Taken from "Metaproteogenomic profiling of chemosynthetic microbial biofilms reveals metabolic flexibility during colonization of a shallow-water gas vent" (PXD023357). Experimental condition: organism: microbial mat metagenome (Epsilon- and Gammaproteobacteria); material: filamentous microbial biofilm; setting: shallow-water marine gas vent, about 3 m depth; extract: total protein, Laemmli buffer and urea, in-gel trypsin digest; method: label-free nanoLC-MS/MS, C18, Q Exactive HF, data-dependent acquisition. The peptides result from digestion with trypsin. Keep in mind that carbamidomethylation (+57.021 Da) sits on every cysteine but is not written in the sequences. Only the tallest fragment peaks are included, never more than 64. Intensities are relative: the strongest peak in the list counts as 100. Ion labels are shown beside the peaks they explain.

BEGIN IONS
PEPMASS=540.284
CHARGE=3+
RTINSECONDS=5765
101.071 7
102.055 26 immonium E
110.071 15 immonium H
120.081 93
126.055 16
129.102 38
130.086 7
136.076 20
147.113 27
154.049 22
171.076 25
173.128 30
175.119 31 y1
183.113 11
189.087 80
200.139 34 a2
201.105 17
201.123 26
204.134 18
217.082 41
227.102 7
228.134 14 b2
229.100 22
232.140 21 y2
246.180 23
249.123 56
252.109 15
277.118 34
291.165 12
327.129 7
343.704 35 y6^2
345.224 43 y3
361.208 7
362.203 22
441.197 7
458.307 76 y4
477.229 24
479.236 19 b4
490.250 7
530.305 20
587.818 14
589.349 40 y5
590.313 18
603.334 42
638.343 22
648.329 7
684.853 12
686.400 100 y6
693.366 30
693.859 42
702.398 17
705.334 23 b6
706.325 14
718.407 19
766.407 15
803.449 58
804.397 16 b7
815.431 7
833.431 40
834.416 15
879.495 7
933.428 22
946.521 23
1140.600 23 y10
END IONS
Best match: NINHPEVEPMIIGR
Assignment confidence: 0.99
Could also be: none
Modifications: none | Formula: C70H115N21O21S | Matched intensity: 31% | Cleavages seen: 10 of 13 | Observed mass: 1617.830 Da | Peptide ends: one end was not made by the enzyme | Order not shown by the fragments: N1-I2, N3-H4, P5-E6